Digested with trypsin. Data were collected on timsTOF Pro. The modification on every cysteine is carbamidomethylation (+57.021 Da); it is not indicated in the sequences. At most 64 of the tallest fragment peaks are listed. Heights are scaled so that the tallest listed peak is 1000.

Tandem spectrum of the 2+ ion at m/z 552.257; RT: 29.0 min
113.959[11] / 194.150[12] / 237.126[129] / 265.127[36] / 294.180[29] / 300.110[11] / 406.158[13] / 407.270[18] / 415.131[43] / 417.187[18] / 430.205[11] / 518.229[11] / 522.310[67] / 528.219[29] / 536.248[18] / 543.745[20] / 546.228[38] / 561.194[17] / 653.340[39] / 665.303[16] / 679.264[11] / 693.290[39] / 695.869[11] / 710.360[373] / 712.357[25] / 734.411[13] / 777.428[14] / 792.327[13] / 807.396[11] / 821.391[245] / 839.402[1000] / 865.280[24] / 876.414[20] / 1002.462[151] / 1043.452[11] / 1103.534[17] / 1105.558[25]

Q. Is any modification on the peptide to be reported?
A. No, nothing to report.

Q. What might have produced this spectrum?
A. {"TYEGMDLFK": 0.99}

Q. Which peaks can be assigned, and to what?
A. y2+ 294.180; y3+ 407.270; y5+ 653.340; y6+ 710.360; y7+ 839.402; y8+ 1002.462; y7-H2O+ 821.391; b7-H2O+ 792.327; a2+ 237.126; parent-NH3++ 543.745